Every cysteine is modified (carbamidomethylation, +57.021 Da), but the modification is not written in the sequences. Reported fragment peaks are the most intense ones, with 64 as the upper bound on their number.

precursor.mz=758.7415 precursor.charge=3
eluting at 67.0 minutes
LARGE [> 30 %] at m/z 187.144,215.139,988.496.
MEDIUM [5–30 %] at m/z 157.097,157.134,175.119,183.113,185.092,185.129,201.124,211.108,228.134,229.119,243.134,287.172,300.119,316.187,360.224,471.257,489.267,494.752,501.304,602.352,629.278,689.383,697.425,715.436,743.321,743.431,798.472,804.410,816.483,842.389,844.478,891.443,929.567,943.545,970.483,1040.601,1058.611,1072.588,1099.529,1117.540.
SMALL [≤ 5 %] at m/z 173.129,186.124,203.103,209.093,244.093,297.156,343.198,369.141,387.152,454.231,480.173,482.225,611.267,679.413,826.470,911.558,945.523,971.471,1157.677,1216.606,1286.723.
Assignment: TLTGKTITLEVEPSDSIENVK 99%
Elemental formula: C98H168N24O37
Theoretical neutral mass: 2273.2002 Da
Precursor error: +1.1 ppm
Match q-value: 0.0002
Measured neutral mass: 2273.203 Da
Order not fixed by the main ion series: T1-L2, G4-K5, S16-I17, N19-K21
Fragment annotation:
a2+: 187.14
y9+: 988.50
b2+: 215.14
y8+: 891.44
b10+: 1058.61
b6+: 602.35
y4+: 489.27
internal SI: 201.12
y10+: 1117.54
y3+: 360.22
internal EV: 229.12
y7+: 804.41
y6+: 689.38
y9++: 494.75
internal PS: 185.09
y10-H2O+: 1099.53
b8+: 816.48
b7+: 715.44
internal SI-H2O: 183.11
b5+: 501.30
b10-H2O+: 1040.60
internal LE: 243.13
internal PSDSIE: 629.28
internal PSD: 300.12
b8-H2O+: 798.47
b9+: 929.57
b7-H2O+: 697.43
internal TGK: 287.17
internal PS-CO: 157.10
b3+: 316.19
internal EV-H2O: 211.11
y9-H2O+: 970.48
y4-H2O+: 471.26
internal GK: 186.12
y11+: 1216.61
b11+: 1157.68
b9-H2O+: 911.56
internal PSDS: 387.15
y9-NH3+: 971.47
internal EN: 244.09
internal SI-CO: 173.13
b12+: 1286.72
y3-NH3+: 343.20

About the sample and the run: Proteolysis was carried out with trypsin. The measurements were made on Q Exactive.